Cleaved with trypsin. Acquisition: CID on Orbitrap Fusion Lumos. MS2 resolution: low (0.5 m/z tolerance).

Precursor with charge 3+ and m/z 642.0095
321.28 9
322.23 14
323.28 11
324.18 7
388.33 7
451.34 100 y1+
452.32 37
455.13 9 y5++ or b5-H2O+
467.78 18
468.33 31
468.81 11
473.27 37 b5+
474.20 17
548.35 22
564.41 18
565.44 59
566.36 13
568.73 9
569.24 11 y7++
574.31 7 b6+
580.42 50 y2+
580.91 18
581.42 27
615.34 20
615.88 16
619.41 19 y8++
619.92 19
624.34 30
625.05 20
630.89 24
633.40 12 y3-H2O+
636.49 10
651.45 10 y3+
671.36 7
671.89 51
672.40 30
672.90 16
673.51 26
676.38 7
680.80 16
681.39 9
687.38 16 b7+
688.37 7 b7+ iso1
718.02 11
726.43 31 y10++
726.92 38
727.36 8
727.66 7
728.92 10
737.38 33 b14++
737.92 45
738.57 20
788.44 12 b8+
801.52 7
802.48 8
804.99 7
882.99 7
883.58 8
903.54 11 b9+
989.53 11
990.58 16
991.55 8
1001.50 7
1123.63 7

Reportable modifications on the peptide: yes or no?
Yes. Mods: a TMTpro tag on K15.

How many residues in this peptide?
Number of residues: 15.

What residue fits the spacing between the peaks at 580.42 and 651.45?
That is a gap of 71.03, so it matches alanine (A) (residue mass 71.04).

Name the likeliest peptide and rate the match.
STQGVTLTDLQEAEK(+304.21)
Confidence: 0.99

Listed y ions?
y1, y2, y3, y7, y8 and y10.

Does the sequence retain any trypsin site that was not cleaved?
There are none.

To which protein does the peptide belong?
Protein phosphatase 1 regulatory subunit 12A (PPP1R12A, O14974), residues 695 to 709.

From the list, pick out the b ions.
b5, b6, b7, b8, b9 and b14.